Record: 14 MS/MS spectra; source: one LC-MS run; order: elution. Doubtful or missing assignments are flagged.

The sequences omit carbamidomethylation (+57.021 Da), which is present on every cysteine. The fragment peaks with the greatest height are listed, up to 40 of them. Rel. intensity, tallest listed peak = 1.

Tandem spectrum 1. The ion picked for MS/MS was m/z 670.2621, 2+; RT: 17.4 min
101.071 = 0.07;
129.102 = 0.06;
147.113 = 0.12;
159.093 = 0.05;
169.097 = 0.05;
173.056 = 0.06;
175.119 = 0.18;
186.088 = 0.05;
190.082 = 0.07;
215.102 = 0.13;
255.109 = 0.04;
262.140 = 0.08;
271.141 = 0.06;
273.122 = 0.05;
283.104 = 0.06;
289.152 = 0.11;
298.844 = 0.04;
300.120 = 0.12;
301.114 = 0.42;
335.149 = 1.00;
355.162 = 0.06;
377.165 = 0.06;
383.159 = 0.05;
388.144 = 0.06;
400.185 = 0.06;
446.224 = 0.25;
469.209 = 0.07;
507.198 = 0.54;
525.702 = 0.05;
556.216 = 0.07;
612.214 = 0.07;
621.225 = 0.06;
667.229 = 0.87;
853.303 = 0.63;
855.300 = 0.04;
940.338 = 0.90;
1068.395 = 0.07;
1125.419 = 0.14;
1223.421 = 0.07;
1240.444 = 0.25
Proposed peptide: VN[Deamidated]GQSWCGDCR, probability 0.99
Taxon: Nezara viridula
Interpreted peaks:
| m/z | ion |
|---|---|
| 101.071 | imm Q |
| 159.093 | imm W |
| 173.056 | int(N[Deamidated]G) |
| 175.119 | y1 |
| 186.088 | int(GQ) |
| 215.102 | b2 |
| 301.114 | int(N[Deamidated]GQ) |
| 335.149 | y2 |
| 383.159 | b4-NH3 |
| 388.144 | int(N[Deamidated]GQS) |
| 400.185 | b4 |
| 469.209 | b5-H2O |
| 507.198 | y4 |
| 525.702 | y8-H2O++ |
| 612.214 | y10-NH3++ |
| 667.229 | y5 |
| 853.303 | y6 |
| 940.338 | y7 |
| 1068.395 | y8 |
| 1125.419 | y9 |
| 1223.421 | y10-NH3 |
| 1240.444 | y10 |

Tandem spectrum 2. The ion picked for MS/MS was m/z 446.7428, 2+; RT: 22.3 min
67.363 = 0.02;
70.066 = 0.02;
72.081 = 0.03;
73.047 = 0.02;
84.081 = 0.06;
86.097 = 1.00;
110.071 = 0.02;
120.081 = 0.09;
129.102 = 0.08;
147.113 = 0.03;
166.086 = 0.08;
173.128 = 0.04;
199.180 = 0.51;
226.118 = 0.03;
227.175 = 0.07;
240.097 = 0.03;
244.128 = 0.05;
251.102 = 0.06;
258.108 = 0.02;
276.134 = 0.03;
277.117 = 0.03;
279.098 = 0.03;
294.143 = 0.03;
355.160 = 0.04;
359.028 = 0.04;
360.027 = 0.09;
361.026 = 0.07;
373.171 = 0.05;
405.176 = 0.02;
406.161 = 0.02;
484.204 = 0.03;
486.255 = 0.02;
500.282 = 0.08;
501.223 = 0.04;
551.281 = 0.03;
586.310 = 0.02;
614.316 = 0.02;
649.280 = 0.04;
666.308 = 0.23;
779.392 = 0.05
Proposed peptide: LIDKEQF, probability 0.99
Taxon: Nezara viridula
Interpreted peaks:
| m/z | ion |
|---|---|
| 84.081 | imm K-NH3 |
| 86.097 | imm L/I |
| 120.081 | imm F |
| 166.086 | y1 |
| 199.180 | a2 |
| 227.175 | b2 |
| 240.097 | int(EQ-H2O) |
| 244.128 | int(DK) |
| 258.108 | int(EQ) |
| 276.134 | y2-H2O |
| 277.117 | y2-NH3 |
| 294.143 | y2 |
| 355.160 | int(DKE-H2O) |
| 373.171 | int(DKE) |
| 405.176 | y3-H2O |
| 406.161 | y3-NH3 |
| 486.255 | int(IDKE) |
| 551.281 | y4 |
| 649.280 | y5-NH3 |
| 666.308 | y5 |
| 779.392 | y6 |

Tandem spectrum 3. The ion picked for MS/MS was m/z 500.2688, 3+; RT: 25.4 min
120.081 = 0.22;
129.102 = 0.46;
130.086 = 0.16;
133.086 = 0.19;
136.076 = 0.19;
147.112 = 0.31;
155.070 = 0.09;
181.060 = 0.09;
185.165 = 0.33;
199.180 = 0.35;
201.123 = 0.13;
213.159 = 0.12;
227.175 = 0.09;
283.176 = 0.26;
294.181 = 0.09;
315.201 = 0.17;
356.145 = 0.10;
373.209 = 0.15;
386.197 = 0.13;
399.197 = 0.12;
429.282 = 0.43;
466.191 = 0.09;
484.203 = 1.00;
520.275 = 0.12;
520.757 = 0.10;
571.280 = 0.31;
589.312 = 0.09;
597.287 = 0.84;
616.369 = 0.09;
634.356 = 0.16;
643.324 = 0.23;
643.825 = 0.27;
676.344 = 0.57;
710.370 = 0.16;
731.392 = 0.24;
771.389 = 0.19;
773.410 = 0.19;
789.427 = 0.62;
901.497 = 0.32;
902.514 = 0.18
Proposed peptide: LVASDSYKPSGVFK at M+1, probability 0.65
Interpreted peaks:
| m/z | ion |
|---|---|
| 120.081 | imm F |
| 129.102 | y1-H2O |
| 130.086 | y1-NH3 |
| 136.076 | imm Y |
| 147.112 | y1 |
| 185.165 | a2 |
| 213.159 | b2 |
| 294.181 | y2 |
| 520.275 | y5-NH3 |
| 634.356 | y6 |
| 643.324 | y12++ |
| 643.825 | y12++ iso1 |
| 676.344 | b13++ |

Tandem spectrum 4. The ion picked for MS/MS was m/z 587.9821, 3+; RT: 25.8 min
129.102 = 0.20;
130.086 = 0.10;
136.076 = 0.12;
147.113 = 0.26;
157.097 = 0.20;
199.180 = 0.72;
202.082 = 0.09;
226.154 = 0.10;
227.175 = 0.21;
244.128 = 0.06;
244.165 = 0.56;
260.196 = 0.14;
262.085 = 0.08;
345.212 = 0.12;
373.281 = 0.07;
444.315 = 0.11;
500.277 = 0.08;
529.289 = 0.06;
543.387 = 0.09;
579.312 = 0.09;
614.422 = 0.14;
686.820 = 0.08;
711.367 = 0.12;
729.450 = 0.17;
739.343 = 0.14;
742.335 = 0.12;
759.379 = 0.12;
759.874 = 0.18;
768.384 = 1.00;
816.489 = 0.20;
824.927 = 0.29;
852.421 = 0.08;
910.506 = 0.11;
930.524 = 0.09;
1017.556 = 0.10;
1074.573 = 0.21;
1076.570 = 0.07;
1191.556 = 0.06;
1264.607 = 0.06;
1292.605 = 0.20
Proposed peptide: LLNSRPTQICAYTPK, probability 0.99
Interpreted peaks:
| m/z | ion |
|---|---|
| 129.102 | y1-H2O |
| 130.086 | y1-NH3 |
| 136.076 | imm Y |
| 147.113 | y1 |
| 199.180 | a2 |
| 202.082 | int(NS) |
| 226.154 | y2-H2O |
| 227.175 | b2 |
| 244.165 | y2 |
| 345.212 | y3 |
| 579.312 | y5 |
| 711.367 | y12++ |
| 739.343 | y6 |
| 759.379 | y13-H2O++ |
| 759.874 | y13-NH3++ |
| 768.384 | y13++ |
| 824.927 | y14++ |
| 852.421 | y7 |
| 910.506 | b8 |

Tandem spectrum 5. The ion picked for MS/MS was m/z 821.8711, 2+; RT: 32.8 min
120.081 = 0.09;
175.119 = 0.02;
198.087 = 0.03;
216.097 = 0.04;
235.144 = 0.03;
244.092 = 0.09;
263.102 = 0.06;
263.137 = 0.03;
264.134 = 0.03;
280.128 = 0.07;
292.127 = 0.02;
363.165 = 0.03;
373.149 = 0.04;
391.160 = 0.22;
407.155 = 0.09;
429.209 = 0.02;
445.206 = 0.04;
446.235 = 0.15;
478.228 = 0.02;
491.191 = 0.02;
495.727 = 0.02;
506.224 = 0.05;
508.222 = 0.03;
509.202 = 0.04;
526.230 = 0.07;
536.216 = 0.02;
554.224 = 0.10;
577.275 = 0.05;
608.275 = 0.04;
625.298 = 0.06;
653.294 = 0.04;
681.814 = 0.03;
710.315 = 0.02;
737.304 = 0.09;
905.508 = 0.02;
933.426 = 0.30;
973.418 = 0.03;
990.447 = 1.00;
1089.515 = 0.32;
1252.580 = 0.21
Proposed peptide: FN[Deamidated]QYVGPVCMPSSR, probability 0.98
Taxon: Nezara viridula
Interpreted peaks:
| m/z | ion |
|---|---|
| 120.081 | imm F |
| 175.119 | y1 |
| 216.097 | int(N[Deamidated]Q-CO) |
| 235.144 | int(YV-CO) |
| 244.092 | int(N[Deamidated]Q) |
| 263.102 | b2 |
| 263.137 | int(YV) |
| 264.134 | int(QY-CO) |
| 292.127 | int(QY) |
| 363.165 | a3 |
| 373.149 | b3-H2O |
| 391.160 | b3 |
| 407.155 | int(N[Deamidated]QY) |
| 429.209 | y4-NH3 |
| 446.235 | y4 |
| 495.727 | y9++ |
| 506.224 | int(N[Deamidated]QYV) |
| 526.230 | a4 |
| 536.216 | b4-H2O |
| 554.224 | b4 |
| 577.275 | y5 |
| 625.298 | a5 |
| 653.294 | b5 |
| 681.814 | y12-H2O++ |
| 710.315 | b6 |
| 737.304 | y6 |
| 933.426 | y8 |
| 973.418 | y9-NH3 |
| 990.447 | y9 |
| 1089.515 | y10 |
| 1252.580 | y11 |

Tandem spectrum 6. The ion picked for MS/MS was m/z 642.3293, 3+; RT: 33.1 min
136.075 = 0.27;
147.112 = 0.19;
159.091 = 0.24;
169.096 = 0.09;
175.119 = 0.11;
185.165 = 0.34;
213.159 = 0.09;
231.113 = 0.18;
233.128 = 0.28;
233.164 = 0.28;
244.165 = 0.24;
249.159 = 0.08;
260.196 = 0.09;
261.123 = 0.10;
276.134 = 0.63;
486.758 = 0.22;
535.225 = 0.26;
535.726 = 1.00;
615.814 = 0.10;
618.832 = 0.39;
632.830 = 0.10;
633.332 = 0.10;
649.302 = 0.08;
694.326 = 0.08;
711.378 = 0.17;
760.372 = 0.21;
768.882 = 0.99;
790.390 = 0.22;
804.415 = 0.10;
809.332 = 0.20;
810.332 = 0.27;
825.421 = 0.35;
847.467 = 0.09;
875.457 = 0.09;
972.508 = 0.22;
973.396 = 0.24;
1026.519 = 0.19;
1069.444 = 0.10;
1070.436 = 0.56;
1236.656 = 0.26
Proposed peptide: GAFLN[Deamidated]GQPIHVSNAEELK, probability 0.90
Taxon: Nezara viridula
Interpreted peaks:
| m/z | ion |
|---|---|
| 147.112 | y1 |
| 260.196 | y2 |
| 276.134 | b3 |
| 618.832 | y11++ |
| 711.378 | y13++ |
| 760.372 | b15-NH3++ |
| 768.882 | b15++ |
| 790.390 | y7 |
| 825.421 | y15++ |
| 1026.519 | y9 |
| 1236.656 | y11 |

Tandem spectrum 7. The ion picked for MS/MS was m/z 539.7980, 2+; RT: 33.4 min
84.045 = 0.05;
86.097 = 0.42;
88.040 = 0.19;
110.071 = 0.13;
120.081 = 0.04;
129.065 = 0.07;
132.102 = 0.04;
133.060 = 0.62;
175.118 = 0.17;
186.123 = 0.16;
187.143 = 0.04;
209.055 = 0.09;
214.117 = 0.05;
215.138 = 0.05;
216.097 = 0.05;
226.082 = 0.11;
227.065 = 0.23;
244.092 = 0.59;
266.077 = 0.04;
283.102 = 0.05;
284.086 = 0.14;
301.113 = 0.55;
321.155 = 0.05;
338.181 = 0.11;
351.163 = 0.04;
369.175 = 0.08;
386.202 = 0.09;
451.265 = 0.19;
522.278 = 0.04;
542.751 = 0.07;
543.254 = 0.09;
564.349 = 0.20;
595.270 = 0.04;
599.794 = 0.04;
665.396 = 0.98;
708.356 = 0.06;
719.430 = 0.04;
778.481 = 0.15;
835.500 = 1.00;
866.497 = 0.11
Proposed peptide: DQGITILYR, probability 0.99
Interpreted peaks:
| m/z | ion |
|---|---|
| 84.045 | imm Q-NH3 |
| 86.097 | imm L/I |
| 88.040 | a1 |
| 175.118 | y1 |
| 187.143 | int(IT-CO) |
| 215.138 | int(IT) |
| 216.097 | a2 |
| 226.082 | b2-H2O |
| 227.065 | b2-NH3 |
| 244.092 | b2 |
| 283.102 | b3-H2O |
| 284.086 | b3-NH3 |
| 301.113 | b3 |
| 321.155 | y2-NH3 |
| 338.181 | y2 |
| 451.265 | y3 |
| 564.349 | y4 |
| 665.396 | y5 |
| 778.481 | y6 |
| 835.500 | y7 |

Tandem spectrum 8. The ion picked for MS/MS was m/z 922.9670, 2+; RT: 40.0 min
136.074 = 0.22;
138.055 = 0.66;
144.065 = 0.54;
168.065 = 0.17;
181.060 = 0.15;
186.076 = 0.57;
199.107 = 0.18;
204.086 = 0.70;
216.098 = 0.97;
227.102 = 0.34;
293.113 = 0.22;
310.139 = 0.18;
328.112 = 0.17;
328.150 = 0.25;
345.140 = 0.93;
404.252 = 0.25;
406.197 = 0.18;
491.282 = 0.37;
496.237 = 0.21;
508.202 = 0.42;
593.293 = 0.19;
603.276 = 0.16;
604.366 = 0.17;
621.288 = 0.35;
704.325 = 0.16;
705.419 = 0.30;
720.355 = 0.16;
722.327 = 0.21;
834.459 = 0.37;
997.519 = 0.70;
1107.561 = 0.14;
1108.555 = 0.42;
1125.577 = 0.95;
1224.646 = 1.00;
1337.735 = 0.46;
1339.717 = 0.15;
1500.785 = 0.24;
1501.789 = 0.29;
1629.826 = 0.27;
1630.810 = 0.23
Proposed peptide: SQEYLVQYETLSGSIK, probability 0.99
Taxon: Nezara viridula
Interpreted peaks:
| m/z | ion |
|---|---|
| 136.074 | imm Y |
| 216.098 | b2 |
| 293.113 | int(EY) |
| 328.112 | b3-NH3 |
| 345.140 | b3 |
| 404.252 | y4 |
| 406.197 | int(EYL) |
| 491.282 | y5 |
| 508.202 | b4 |
| 593.293 | a5 |
| 603.276 | b5-H2O |
| 604.366 | y6 |
| 621.288 | b5 |
| 705.419 | y7 |
| 720.355 | b6 |
| 834.459 | y8 |
| 997.519 | y9 |
| 1107.561 | y10-H2O |
| 1108.555 | y10-NH3 |
| 1125.577 | y10 |
| 1224.646 | y11 |
| 1337.735 | y12 |
| 1500.785 | y13 |
| 1501.789 | y13 iso1 |
| 1629.826 | y14 |

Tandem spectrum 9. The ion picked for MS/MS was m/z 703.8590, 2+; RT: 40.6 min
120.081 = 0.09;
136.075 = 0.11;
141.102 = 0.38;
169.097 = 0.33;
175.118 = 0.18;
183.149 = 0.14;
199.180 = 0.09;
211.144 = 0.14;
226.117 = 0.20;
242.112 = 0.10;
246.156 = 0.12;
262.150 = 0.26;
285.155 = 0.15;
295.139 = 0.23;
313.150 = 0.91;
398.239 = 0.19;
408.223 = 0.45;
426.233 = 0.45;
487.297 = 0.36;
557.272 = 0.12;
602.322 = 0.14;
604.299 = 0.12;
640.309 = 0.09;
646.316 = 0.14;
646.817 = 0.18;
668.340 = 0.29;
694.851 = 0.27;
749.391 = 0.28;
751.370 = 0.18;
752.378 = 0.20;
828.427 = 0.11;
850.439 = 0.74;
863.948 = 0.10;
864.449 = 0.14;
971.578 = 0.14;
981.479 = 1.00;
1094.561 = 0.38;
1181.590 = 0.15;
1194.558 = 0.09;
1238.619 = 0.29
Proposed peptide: IPTDNIFGLGDSR at M+2, probability 0.85
Taxon: Nezara viridula
Interpreted peaks:
| m/z | ion |
|---|---|
| 120.081 | imm F |
| 175.118 | y1 |
| 183.149 | a2 |
| 211.144 | b2 |
| 262.150 | y2 |
| 604.299 | y6 |
| 646.316 | y12++ |
| 646.817 | y12++ iso1 |
| 751.370 | y7 |
| 752.378 | y7 iso1 |
| 864.449 | y8 |
| 1194.558 | y11 |

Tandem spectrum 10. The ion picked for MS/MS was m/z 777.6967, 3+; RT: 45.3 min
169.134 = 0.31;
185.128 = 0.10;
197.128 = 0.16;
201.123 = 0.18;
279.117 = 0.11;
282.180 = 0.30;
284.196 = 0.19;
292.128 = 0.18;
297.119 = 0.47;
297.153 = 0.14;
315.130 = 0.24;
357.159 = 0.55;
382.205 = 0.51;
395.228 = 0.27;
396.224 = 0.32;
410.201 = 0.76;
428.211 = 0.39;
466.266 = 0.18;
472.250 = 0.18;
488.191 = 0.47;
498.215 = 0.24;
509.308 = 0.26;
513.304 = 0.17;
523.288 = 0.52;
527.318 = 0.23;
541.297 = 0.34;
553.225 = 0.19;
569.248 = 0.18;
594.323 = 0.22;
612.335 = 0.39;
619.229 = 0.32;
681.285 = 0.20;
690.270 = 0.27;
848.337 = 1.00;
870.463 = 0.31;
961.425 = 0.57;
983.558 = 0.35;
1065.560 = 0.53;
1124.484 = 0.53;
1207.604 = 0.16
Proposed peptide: ISVAGVSSTNYQYLASAMHACT, probability 0.90
Taxon: Nezara viridula
Interpreted peaks:
| m/z | ion |
|---|---|
| 201.123 | b2 |
| 282.180 | b3-H2O |
| 488.191 | y4 |
| 509.308 | b6-H2O |
| 527.318 | b6 |
| 619.229 | y5 |
| 690.270 | y6 |
| 848.337 | y8 |
| 961.425 | y9 |
| 1124.484 | y10 |
| 1207.604 | b12 |

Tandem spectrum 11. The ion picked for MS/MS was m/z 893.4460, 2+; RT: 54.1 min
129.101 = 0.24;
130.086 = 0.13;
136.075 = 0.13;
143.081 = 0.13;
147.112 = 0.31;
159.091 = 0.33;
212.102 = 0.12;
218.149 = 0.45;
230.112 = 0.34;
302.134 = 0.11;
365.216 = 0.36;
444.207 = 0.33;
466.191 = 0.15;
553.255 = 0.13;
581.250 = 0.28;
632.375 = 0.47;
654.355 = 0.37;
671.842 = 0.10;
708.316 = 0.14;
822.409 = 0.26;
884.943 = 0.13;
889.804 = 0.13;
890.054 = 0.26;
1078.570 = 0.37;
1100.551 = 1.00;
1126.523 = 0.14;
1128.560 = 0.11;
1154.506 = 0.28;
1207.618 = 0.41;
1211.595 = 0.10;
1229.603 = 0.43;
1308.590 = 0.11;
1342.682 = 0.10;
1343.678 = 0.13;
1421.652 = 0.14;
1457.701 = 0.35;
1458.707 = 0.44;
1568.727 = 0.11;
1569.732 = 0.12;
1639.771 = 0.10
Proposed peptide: AASVDIEPYWPGLFAK with a sodium ion in place of a proton (+21.982 Da); the site is not settled, probability 0.90
Taxon: Nezara viridula
Interpreted peaks:
| m/z | ion |
|---|---|
| 129.101 | y1-H2O |
| 130.086 | y1-NH3 |
| 136.075 | imm Y |
| 143.081 | b2 |
| 147.112 | y1 |
| 159.091 | imm W |
| 212.102 | b3-H2O |
| 218.149 | y2 |
| 230.112 | b3 |
| 302.134 | int(SVD) |
| 365.216 | y3 |
| 444.207 | b5 |
| 632.375 | y6 |
| 671.842 | y11++ |
| 708.316 | b7 |
| 822.409 | y14++ |
| 1078.570 | y9 |
| 1154.506 | b10 |
| 1211.595 | y10-H2O |
| 1229.603 | y10 |
| 1308.590 | b12 |
| 1342.682 | y11 |
| 1343.678 | y11 iso1 |
| 1421.652 | b13 |
| 1457.701 | y12 |
| 1458.707 | y12 iso1 |
| 1568.727 | b14 |
| 1569.732 | b14 iso1 |
| 1639.771 | b15 |

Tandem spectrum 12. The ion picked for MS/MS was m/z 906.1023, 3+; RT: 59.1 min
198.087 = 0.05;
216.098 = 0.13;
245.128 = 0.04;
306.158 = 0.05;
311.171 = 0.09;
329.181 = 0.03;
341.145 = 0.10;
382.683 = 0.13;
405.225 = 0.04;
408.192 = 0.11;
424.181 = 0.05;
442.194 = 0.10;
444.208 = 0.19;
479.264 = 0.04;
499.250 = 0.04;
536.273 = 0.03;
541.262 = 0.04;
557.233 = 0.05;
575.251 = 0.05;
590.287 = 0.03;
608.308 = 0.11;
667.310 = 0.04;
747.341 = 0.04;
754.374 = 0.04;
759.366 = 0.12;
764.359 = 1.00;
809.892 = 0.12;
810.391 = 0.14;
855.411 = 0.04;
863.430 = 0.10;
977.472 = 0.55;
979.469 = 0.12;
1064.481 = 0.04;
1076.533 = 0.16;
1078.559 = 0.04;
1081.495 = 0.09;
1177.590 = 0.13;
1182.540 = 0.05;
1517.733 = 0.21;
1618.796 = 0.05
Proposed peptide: NTIDMP[Oxidation]FYVTPDQTVNVPMMVMR at M+1, probability 0.50 / NTIDM[Oxidation]PFYVTPDQTVNVPMMVMR at M+1, probability 0.35
Taxon: Nezara viridula
Interpreted peaks (top candidate):
| m/z | ion |
|---|---|
| 198.087 | b2-H2O |
| 216.098 | b2 |
| 306.158 | y2 |
| 311.171 | b3-H2O |
| 329.181 | b3 |
| 341.145 | int(PDQ) |
| 382.683 | y6++ |
| 405.225 | y3 |
| 442.194 | int(TPDQ) |
| 444.208 | b4 |
| 536.273 | y4 |
| 541.262 | int(PDQTV) |
| 557.233 | b5-H2O |
| 575.251 | b5 |
| 667.310 | y5 |
| 747.341 | y6-NH3 |
| 759.366 | y13++ |
| 764.359 | y6 |
| 809.892 | y14++ |
| 810.391 | y14++ iso1 |
| 863.430 | y7 |
| 977.472 | y8 |
| 1076.533 | y9 |
| 1177.590 | y10 |
| 1517.733 | y13 |
| 1618.796 | y14 |

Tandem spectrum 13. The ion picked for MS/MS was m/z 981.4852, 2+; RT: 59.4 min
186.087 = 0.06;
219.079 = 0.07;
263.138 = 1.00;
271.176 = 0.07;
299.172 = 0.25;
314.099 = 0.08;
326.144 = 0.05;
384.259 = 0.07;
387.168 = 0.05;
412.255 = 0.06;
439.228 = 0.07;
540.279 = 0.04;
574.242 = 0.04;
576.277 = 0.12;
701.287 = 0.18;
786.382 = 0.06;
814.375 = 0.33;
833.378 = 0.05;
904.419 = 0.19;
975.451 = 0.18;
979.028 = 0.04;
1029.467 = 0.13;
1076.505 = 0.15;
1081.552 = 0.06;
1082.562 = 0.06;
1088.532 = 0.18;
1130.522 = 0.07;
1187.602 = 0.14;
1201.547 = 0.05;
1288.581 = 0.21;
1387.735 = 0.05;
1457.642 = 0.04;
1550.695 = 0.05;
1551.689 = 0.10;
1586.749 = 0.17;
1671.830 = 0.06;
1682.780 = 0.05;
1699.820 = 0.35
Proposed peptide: GGALLSATSQPGFHMMIPF, probability 0.90
Taxon: Nezara viridula
Interpreted peaks:
| m/z | ion |
|---|---|
| 186.087 | b3 |
| 263.138 | y2 |
| 271.176 | a4 |
| 299.172 | b4 |
| 384.259 | a5 |
| 412.255 | b5 |
| 701.287 | int(PGFHMM) |
| 1076.505 | y9 |
| 1187.602 | b13 |
| 1550.695 | y14 |
| 1586.749 | b16 |
| 1671.830 | a17 |
| 1699.820 | b17 |

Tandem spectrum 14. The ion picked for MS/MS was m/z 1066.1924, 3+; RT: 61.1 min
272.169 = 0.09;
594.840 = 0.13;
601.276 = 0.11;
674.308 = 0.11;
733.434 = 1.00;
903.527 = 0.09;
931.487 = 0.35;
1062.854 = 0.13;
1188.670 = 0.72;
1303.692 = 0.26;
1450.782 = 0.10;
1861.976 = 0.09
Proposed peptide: GGGGMIFNPFNNQPGSGLFDPSTGLPGPPLPR at M+1, probability 0.30 / GGGGMIFNPFN[Deamidated]NQPGSGLFDPSTGLPGPPLPR, probability 0.10 / GGGGMIFN[Deamidated]PFNNQPGSGLFDPSTGLPGPPLPR, probability 0.10 / GGGGMIFNPFNN[Deamidated]QPGSGLFDPSTGLPGPPLPR, probability 0.10
Interpreted peaks (top candidate):
| m/z | ion |
|---|---|
| 272.169 | y2 |
| 594.840 | y12++ |
| 601.276 | int(PFNNQ) |
| 733.434 | y7 |
| 903.527 | y9 |
| 931.487 | y19++ |
| 1188.670 | y12 |
| 1303.692 | y13 |
| 1450.782 | y14 |
| 1861.976 | y19 |

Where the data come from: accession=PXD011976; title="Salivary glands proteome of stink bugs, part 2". Source organism: Nezara viridula. Salivary glands from four mature females dissected, crushed and sonicated in extraction buffer; reduced, alkylated, cleaned up with a 2D Clean-Up Kit, digested in solution with trypsin; LC-MS/MS on Q Exactive Plus, positive ion mode. Sample details: material: salivary glands; sex and stage: mature female; extract: soluble protein extract, trypsin digest. Proteins were proteolysed with trypsin. Acquisition was done on Q Exactive Plus.